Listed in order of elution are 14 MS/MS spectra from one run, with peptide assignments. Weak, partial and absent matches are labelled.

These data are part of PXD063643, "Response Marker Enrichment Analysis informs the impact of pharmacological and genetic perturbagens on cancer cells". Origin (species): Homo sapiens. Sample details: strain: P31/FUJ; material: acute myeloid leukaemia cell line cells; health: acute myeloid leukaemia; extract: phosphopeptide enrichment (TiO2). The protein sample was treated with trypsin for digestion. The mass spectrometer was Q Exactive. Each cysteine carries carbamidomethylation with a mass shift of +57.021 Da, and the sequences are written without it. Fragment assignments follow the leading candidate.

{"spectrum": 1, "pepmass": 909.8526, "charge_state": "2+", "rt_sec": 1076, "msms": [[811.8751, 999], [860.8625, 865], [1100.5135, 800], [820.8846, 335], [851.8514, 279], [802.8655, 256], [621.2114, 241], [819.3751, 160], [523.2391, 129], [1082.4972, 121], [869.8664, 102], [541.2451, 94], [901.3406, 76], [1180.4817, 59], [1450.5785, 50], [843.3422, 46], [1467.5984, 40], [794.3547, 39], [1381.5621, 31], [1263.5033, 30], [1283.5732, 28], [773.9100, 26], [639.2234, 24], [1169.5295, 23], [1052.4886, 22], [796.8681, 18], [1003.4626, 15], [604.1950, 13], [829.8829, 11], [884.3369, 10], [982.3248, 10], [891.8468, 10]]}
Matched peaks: y7 at 819.3751, y10 +PPS[+79.9663] at 1180.4817, y12 +NS at 1381.5621, b5 at 639.2234, y10-H3PO4 at 1082.4972, y11-H3PO4 at 1169.5295, y12-H3PO4 at 1283.5732, y13-H3PO4 at 1450.5785, b5-H3PO4 at 541.2451, b5-H2O at 621.2114, b8-H2O at 982.3248, parent-H3PO4^2 at 860.8625, parent-NH3^2 at 901.3406
Candidates, best first:
1. RNS[+79.9663]NSPPS[+79.9663]PSSMNQR 0.70
2. RNS[+79.9663]NS[+79.9663]PPSPSSMNQR 0.15
3. another sequence or form 0.15
Organism: Homo sapiens

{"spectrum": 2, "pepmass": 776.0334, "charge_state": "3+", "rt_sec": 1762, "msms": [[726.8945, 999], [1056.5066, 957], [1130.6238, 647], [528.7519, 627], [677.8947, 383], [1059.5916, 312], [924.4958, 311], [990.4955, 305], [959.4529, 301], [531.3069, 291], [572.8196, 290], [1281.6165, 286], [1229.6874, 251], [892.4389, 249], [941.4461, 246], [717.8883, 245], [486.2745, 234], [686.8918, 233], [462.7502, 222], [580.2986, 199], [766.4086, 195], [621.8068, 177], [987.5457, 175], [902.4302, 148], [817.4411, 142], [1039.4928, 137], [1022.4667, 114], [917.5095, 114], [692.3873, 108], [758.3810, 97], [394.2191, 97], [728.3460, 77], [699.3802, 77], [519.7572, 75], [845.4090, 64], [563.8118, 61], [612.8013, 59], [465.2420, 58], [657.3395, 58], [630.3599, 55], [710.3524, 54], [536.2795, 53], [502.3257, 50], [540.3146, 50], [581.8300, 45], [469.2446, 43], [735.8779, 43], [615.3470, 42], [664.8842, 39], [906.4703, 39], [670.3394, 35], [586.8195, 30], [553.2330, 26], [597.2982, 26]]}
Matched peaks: y4 at 486.2745, y7 +GSQ at 758.3810, y8 +S at 845.4090, y9 +G at 902.4302, y10 +G at 959.4529, y11 +P at 1056.5066, y11^2 at 528.7519, y14 +PGA at 1281.6165, y21^2 at 1039.4928, y4-NH3 at 469.2446, y5-NH3 at 597.2982, y11-H2O^2 at 519.7572, y19-H3PO4^2 at 892.4389, y21-H3PO4^2 at 990.4955, b16-H3PO4^2 at 735.8779, internal PVASKF at 630.3599
Candidates, best first:
1. FTPVASKFS[+79.9663]PGAPGGSGSQPNQK 0.80
2. FTPVAS[+79.9663]KFSPGAPGGSGSQPNQK 0.10
Organism: Homo sapiens

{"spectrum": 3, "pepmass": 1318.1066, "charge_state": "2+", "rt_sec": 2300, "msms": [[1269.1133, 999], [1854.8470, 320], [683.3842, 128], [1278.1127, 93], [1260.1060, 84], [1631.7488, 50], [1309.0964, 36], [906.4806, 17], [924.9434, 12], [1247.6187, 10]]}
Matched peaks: y6 at 683.3842, b14 at 1631.7488, y9-H3PO4 at 906.4806, y17-H3PO4^2 at 924.9434, b17-H3PO4 at 1854.8470, parent-H3PO4^2 at 1269.1133, parent-H2O^2 at 1309.0964
Candidates, best first:
1. ALVEFESNPEETREPGS[+79.9663]PPSVQR 0.60
2. another sequence or form 0.40

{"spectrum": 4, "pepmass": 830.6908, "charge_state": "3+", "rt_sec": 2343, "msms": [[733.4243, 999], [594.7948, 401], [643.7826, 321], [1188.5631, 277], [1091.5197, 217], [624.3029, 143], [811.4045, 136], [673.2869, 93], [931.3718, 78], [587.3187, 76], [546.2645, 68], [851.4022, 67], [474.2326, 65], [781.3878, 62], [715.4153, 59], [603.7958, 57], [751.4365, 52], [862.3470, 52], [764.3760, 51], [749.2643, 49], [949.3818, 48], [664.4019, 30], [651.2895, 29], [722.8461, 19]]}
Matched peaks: y7 at 811.4045, y12^2 at 643.7826, b6 at 749.2643, b7 +L at 862.3470, b8 +S at 949.3818, b12^2 at 651.2895, y11-H3PO4 at 1091.5197, y11-H3PO4^2 at 546.2645, y12-H3PO4 at 1188.5631, y12-H3PO4^2 at 594.7948, b7-H3PO4 at 764.3760, b8-H3PO4 at 851.4022, b8-H2O at 931.3718
Candidates, best first:
1. AHS[+79.9663]LMELSPSAPPGGS[+79.9663]PHLDSSR 0.85
2. another sequence or form 0.15
Molecular formula: C98H158N30O40P2S | Precursor mass error: +2.3 ppm | Matched intensity: 52% | Backbone bonds with an ion: 6 of 22 | Organism: Homo sapiens

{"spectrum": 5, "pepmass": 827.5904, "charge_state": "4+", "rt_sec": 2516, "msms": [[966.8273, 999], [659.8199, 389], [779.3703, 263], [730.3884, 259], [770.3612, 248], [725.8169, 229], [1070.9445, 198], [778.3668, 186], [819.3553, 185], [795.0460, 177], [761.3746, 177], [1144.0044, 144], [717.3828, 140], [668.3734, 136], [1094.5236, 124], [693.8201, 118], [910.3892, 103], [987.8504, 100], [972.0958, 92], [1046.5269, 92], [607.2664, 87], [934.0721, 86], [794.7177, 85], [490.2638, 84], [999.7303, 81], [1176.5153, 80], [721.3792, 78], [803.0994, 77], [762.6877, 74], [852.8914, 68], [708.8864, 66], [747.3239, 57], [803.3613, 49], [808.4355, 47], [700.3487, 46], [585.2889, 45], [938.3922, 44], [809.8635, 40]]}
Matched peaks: y4 at 490.2638, y7 +GAV at 717.3828, y12^2 at 659.8199, b8 at 938.3922, y7-NH3 at 700.3487, y15-NH3^2 at 809.8635, y16-H3PO4^2 at 852.8914, y17-H3PO4^2 at 910.3892, parent-H3PO4^4 at 803.0994
Candidates, best first:
1. T[+79.9663]PLSFTNPLHSDDS[+79.9663]DSDERNSDGAVTQNK 0.15
2. T[+79.9663]PLSFTNPLHSDDSDS[+79.9663]DERNSDGAVTQNK 0.10
3. TPLSFTNPLHS[+79.9663]DDS[+79.9663]DSDERNSDGAVTQNK 0.10
4. TPLSFTNPLHS[+79.9663]DDSDS[+79.9663]DERNSDGAVTQNK 0.05
5. another sequence or form 0.60

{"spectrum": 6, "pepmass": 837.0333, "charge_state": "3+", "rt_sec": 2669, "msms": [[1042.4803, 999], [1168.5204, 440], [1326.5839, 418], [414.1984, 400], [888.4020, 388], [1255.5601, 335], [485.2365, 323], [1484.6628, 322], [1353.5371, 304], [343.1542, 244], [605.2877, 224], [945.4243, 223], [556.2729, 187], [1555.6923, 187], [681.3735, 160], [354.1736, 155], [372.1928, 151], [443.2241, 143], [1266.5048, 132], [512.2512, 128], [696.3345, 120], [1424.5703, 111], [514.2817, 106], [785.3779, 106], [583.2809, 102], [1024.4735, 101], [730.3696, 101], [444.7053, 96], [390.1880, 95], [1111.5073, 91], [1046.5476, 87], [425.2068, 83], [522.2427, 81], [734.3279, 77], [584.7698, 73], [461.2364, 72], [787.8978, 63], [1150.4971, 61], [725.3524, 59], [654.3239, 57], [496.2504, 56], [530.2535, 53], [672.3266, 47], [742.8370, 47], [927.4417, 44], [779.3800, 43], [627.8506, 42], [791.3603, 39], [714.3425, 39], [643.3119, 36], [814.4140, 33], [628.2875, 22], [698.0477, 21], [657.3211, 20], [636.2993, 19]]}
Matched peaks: y5 at 461.2364, y7 +GS at 605.2877, y8 +E at 734.3279, y9 +G at 791.3603, y10 +P at 888.4020, y10^2 at 444.7053, y11 +G at 945.4243, y12 +P at 1042.4803, y14 +GS[+79.9663] at 1266.5048, y15 +S at 1353.5371, y16 +A at 1424.5703, b5 at 414.1984, b6 +A at 485.2365, b7 +A at 556.2729, b8 +S at 643.3119, b9 +A at 714.3425, b10 +A at 785.3779, b12 +AA at 927.4417, y4-H2O at 372.1928, y5-H2O at 443.2241, y6-H2O at 530.2535, y12-H2O at 1024.4735, y13-H3PO4 at 1111.5073, y14-H3PO4 at 1168.5204, y14-H3PO4^2 at 584.7698, y15-H3PO4 at 1255.5601, y15-H3PO4^2 at 628.2875, y16-H3PO4 at 1326.5839, y18-H3PO4 at 1484.6628, y18-H3PO4^2 at 742.8370, y19-H3PO4 at 1555.6923, b9-H2O at 696.3345
Candidates, best first:
1. [+42.0106]-AASAAAASAAAASAASGS[+79.9663]PGPGEGSAGGEK 0.99
Molecular formula: C97H158N31O45P | Precursor mass error: +0.6 ppm | Matched intensity: 77% | Backbone bonds with an ion: 17 of 29 | Organism: Homo sapiens

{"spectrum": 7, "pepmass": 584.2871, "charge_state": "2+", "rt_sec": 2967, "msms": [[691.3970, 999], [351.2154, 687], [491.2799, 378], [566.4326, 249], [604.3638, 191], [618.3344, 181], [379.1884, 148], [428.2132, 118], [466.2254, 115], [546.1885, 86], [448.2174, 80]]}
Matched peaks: y5 at 491.2799, y6 +I at 604.3638, y7 +S at 691.3970, b5-H3PO4 at 466.2254, b5-H2O at 546.1885
Candidates, best first:
1. [-17.0265]-QVS[+79.9663]VSISSAVK 0.90
Molecular formula: C47H83N12O20P | Precursor mass error: +1.0 ppm | Matched intensity: 55% | Backbone bonds with an ion: 3 of 10 | Organism: Homo sapiens

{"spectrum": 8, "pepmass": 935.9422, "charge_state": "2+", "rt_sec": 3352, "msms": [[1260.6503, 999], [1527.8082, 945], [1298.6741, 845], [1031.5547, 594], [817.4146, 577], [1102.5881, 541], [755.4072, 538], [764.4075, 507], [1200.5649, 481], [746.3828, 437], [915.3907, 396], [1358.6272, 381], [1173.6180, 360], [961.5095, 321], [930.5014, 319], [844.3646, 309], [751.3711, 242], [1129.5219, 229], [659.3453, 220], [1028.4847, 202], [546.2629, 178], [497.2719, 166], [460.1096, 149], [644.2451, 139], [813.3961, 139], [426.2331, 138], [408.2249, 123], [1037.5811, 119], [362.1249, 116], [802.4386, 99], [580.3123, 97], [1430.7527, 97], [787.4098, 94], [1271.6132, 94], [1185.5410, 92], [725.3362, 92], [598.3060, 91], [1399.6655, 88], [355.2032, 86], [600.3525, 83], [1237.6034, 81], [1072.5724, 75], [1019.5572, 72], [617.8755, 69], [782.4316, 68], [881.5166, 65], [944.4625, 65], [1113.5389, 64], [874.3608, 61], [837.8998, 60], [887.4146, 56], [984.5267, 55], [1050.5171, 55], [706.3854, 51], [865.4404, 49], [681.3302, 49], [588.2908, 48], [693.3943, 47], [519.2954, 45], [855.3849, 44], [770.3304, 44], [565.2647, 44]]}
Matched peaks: y6 at 644.2451, y8 +SL at 844.3646, y9 +A at 915.3907, y10 +L at 1028.4847, y11 +T at 1129.5219, y11^2 at 565.2647, y12 +A at 1200.5649, y13 +A at 1271.6132, y14 +S at 1358.6272, y17^2 +PGL at 813.3961, y6-H3PO4 at 546.2629, y7-H3PO4 at 659.3453, y8-H3PO4 at 746.3828, y9-H3PO4 at 817.4146, y10-H3PO4 at 930.5014, y11-H3PO4 at 1031.5547, y12-H3PO4 at 1102.5881, y13-H3PO4 at 1173.6180, y14-H3PO4 at 1260.6503, y16-H3PO4 at 1430.7527, y17-H3PO4 at 1527.8082, y17-H3PO4^2 at 764.4075, b8-NH3 at 725.3362, internal PGLSA at 426.2331, internal PGLSAA at 497.2719
Candidates, best first:
1. NMPGLSAATLASLGGTSS[+79.9663]R 0.35
2. NMPGLSAATLASLGGTS[+79.9663]SR 0.35
3. NMPGLSAATLASLGGT[+79.9663]SSR 0.25
Organism: Homo sapiens

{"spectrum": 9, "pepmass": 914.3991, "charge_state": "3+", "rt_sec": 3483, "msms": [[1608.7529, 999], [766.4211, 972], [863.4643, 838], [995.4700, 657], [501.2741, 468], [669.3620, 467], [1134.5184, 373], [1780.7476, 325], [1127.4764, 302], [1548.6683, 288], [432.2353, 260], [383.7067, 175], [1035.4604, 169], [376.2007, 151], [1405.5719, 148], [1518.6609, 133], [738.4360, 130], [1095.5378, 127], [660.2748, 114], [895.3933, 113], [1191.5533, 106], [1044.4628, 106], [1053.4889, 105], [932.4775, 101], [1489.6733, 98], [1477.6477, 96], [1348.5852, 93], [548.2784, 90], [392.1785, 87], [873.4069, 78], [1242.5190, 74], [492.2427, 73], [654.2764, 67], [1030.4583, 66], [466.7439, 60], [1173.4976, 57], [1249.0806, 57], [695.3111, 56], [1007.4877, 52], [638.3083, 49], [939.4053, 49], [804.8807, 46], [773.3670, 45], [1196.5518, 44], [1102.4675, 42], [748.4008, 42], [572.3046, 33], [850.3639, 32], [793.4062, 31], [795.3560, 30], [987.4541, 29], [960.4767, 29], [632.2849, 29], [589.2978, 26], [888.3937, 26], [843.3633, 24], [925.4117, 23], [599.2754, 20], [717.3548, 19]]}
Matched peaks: y4 at 501.2741, y5 +A at 572.3046, y6 +P at 669.3620, y7 +P at 766.4211, y7^2 at 383.7067, y8 +P at 863.4643, y8^2 at 432.2353, y9 +S[+79.9663] at 1030.4583, y18^2 at 1044.4628, b5 at 654.2764, b8 +PFH at 1035.4604, b11 +PTD at 1348.5852, b12 +E at 1477.6477, b13 +A at 1548.6683, y7-H2O at 748.4008, y9-H3PO4 at 932.4775, y9-H3PO4^2 at 466.7439, y10-H3PO4 at 1095.5378, y10-H3PO4^2 at 548.2784, y15-H3PO4 at 1608.7529, y15-H3PO4^2 at 804.8807, y16-H3PO4^2 at 873.4069, y18-H3PO4^2 at 995.4700, y20-H3PO4^2 at 1134.5184, b15-H3PO4 at 1780.7476, b16-H3PO4^2 at 939.4053, internal PPAPE at 492.2427, internal PPPAPE at 589.2978
Candidates, best first:
1. FDIYDPFHPTDEAYS[+79.9663]PPPAPEQK 0.99
Molecular formula: C124H170N27O42P | Precursor mass error: +0.7 ppm | Matched intensity: 76% | Backbone bonds with an ion: 11 of 22 | Organism: Homo sapiens

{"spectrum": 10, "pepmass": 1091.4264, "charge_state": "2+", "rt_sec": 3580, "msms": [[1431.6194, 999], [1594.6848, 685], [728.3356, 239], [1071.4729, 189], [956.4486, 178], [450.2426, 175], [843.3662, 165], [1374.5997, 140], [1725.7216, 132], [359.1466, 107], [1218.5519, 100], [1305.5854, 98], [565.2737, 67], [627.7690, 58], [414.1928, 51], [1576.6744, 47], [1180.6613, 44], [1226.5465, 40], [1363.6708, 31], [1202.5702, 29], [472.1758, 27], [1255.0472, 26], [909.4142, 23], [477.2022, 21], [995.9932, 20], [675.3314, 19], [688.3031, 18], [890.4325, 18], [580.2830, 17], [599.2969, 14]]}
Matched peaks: y3 +FQR at 450.2426, y4 +D at 565.2737, y5 +Y at 728.3356, y6 +D at 843.3662, y7 +L at 956.4486, y8 +D at 1071.4729, y9 +F at 1218.5519, y10 +S at 1305.5854, y11-H3PO4 at 1374.5997, y12-H3PO4 at 1431.6194, y13-H3PO4 at 1594.6848, y14-H3PO4 at 1725.7216
Candidates, best first:
1. SAAEMYGS[+79.9663]SFDLDYDFQR 0.95
2. SAAEMYGSS[+79.9663]FDLDYDFQR 0.05
Molecular formula: C92H129N22O36PS | Precursor mass error: -0.7 ppm | Matched intensity: 84% | Backbone bonds with an ion: 8 of 17 | Organism: Homo sapiens

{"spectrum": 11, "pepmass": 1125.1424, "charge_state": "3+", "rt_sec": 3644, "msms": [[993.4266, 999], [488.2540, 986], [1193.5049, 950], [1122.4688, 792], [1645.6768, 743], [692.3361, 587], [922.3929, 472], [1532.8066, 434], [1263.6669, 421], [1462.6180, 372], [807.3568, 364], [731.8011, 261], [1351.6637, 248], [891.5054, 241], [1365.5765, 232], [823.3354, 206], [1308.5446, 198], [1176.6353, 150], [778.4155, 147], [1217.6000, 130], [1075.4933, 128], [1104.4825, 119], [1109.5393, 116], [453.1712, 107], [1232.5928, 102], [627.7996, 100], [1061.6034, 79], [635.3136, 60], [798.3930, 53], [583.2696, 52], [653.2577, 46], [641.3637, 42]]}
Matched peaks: y4 at 488.2540, y5 +F at 635.3136, y6 +G at 692.3361, y7 +D at 807.3568, y8 +D at 922.3929, y9 +A at 993.4266, y10 +E at 1122.4688, y11 +A at 1193.5049, y12 +D at 1308.5446, y13 +G at 1365.5765, y14 +P at 1462.6180, y14^2 at 731.8011, b6 at 641.3637, b7 +H at 778.4155, b8 +I at 891.5054, b10 +GL at 1061.6034, b11 +D at 1176.6353, b12 +S at 1263.6669, y17-H3PO4 at 1645.6768, y17-H3PO4^2 at 823.3354, b15-H3PO4 at 1532.8066
Candidates, best first:
1. SQLQALHIGLDSS[+79.9663]SIGS[+79.9663]GPGDAEADDGFPESR 0.55
2. SQLQALHIGLDSSS[+79.9663]IGS[+79.9663]GPGDAEADDGFPESR 0.25
3. SQLQALHIGLDS[+79.9663]SSIGS[+79.9663]GPGDAEADDGFPESR 0.20
Organism: Homo sapiens

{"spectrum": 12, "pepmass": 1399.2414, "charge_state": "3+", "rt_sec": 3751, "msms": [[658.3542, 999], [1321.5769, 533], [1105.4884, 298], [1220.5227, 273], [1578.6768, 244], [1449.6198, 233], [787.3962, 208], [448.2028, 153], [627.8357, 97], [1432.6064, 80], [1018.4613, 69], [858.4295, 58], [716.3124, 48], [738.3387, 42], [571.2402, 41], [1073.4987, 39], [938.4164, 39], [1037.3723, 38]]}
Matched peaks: y6 at 658.3542, y7 +E at 787.3962, y8 +A at 858.4295, y9 +C at 1018.4613, y10 +S at 1105.4884, y11 +D at 1220.5227, y12 +T at 1321.5769, y13 +Q at 1449.6198, y14 +E at 1578.6768, y13-NH3 at 1432.6064, y13-H2O^2 at 716.3124, b7-H3PO4 at 738.3387, b9-H3PO4 at 938.4164, internal PSQEE at 571.2402
Candidates, best first:
1. NLS[+79.9663]PSQEEAGLEDGVSGEIS[+79.9663]DTELEQTDSCAEPLSEGR 0.25
2. NLS[+79.9663]PSQEEAGLEDGVS[+79.9663]GEISDTELEQTDSCAEPLSEGR 0.20
3. NLS[+79.9663]PSQEEAGLEDGVSGEISDT[+79.9663]ELEQTDSCAEPLSEGR 0.20
4. NLSPS[+79.9663]QEEAGLEDGVSGEIS[+79.9663]DTELEQTDSCAEPLSEGR 0.05
5. another sequence or form 0.30

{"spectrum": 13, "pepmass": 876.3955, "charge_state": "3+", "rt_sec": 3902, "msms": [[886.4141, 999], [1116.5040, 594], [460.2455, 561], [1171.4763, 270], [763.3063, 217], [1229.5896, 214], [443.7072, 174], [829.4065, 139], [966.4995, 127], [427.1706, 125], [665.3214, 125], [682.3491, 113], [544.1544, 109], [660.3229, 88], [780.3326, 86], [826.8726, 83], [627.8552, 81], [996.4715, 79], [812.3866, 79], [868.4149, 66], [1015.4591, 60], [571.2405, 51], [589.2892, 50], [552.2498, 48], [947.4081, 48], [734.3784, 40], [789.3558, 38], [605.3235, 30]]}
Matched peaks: y4 at 460.2455, y5 +E at 589.2892, y6 +A at 660.3229, y7 +E at 789.3558, y8 +P at 886.4141, y8^2 at 443.7072, y9 +E at 1015.4591, y10 +T at 1116.5040, y11 +I at 1229.5896, b7 at 780.3326, b10 +FED at 1171.4763, y8-H2O at 868.4149, b7-H3PO4 at 682.3491, b7-NH3 at 763.3063, b8-H3PO4 at 829.4065
Candidates, best first:
1. QGSS[+79.9663]LNLFEDVQITEPEAEPESK 0.50
2. QGS[+79.9663]SLNLFEDVQITEPEAEPESK 0.45
Organism: Homo sapiens

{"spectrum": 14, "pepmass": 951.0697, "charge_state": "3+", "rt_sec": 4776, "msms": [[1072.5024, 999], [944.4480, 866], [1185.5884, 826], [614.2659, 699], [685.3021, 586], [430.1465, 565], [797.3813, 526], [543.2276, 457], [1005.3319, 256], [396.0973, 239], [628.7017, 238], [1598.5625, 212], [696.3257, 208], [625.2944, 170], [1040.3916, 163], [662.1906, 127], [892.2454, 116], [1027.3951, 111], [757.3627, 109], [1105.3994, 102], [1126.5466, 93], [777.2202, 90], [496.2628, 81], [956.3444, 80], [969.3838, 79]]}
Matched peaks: y5 at 625.2944, y6 +A at 696.3257, y7 +T at 797.3813, y8 +F at 944.4480, y9 +Q at 1072.5024, y10 +L at 1185.5884, b3 +S[+79.9663]PM at 396.0973, b9-H3PO4 at 969.3838
Candidates, best first:
1. S[+79.9663]PMMPENAENEGDALLQFTAEFSSR 0.90
Molecular formula: C117H180N31O46PS2 | Precursor mass error: -0.2 ppm | Matched intensity: 49% | Backbone bonds with an ion: 7 of 24 | Organism: Homo sapiens